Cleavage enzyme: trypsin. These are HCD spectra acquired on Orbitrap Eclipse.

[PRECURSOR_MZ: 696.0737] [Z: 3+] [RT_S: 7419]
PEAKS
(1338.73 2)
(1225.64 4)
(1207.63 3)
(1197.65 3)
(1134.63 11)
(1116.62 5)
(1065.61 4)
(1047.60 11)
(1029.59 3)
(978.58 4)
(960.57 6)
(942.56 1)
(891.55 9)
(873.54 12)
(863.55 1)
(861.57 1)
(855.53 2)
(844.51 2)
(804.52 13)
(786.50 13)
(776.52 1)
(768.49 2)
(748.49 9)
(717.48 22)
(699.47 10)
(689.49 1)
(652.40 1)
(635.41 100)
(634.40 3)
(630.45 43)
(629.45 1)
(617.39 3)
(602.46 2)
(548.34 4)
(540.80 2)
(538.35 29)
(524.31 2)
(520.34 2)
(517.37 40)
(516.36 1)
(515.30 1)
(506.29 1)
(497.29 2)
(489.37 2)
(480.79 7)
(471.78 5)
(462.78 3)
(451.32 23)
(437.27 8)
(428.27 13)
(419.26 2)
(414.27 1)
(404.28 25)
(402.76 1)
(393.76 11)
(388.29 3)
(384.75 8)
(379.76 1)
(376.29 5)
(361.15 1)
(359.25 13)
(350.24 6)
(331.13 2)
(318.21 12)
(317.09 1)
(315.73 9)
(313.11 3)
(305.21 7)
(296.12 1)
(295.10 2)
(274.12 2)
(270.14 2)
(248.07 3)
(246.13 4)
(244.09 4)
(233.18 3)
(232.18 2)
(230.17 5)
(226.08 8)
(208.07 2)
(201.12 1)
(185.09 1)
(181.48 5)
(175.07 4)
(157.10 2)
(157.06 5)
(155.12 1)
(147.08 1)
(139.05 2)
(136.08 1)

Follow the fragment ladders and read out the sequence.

Precursor neutral mass is 2085.199 Da (m/z 696.0737, charge state 3+).

y series | from C-terminus | start H2O + H+ (19.018):
y1 451.32: +432.30 = K(+304.21)
y2 538.35: +87.03 = S
y3 635.41: +97.06 = P
y4 748.49: +113.08 = L/I
y5 861.57: +113.08 = L/I
MH+ exceeds the last y ion by 1224.64, corresponding to a gap of unknown composition

The b-ion series, read from the N-terminus, with a start of 1.007 (one proton):
b1 404.28: +403.27 = V with the terminal +304.21
b2 517.37: +113.09 = L/I
b3 630.45: +113.08 = L/I
b4 717.48: +87.03 = S
b5 804.52: +87.04 = S
b6 891.55: +87.03 = S
b7 978.58: +87.03 = S
b8 1065.61: +87.03 = S
b9 1225.64: +160.03 = C(+57.02)
b10 1338.73: +113.09 = L/I

The peptide [+304.2071]-VILSSSSSC[+57.0215]LLPSK[+304.2071] is the match, with a theoretical mass of 2085.200 Da. The steps do not tell L from I, so the letters chosen there are not shown by the ladders.

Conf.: high, 99%
Peaks accounted for: 451.32 y1 +K[+304.2071]; 538.35 y2 +S; 635.41 y3 +P; 318.21 y3^2; 748.49 y4 +L; 861.57 y5 +L; 404.28 b1 +[+304.2071]-V; 517.37 b2 +I; 630.45 b3 +L; 717.48 b4 +S; 804.52 b5 +S; 891.55 b6 +S; 978.58 b7 +S; 1065.61 b8 +S; 1225.64 b9 +C[+57.0215]; 1338.73 b10 +L; 520.34 y2-H2O; 617.39 y3-H2O; 699.47 b4-H2O; 786.50 b5-H2O; 873.54 b6-H2O; 960.57 b7-H2O; 1047.60 b8-H2O; 1207.63 b9-H2O; 376.29 a1; 489.37 a2; 602.46 a3; 689.49 a4; 776.52 a5; 863.55 a6; 1197.65 a9; 147.08 int SS-CO; 157.06 int SS-H2O; 157.10 int PS-CO; 175.07 int SS; 185.09 int PS; 201.12 int LS; 246.13 int C[+57.0215]L-CO; 248.07 int SC[+57.0215]; 274.12 int C[+57.0215]L; 361.15 int SC[+57.0215]L; 305.21 intact tag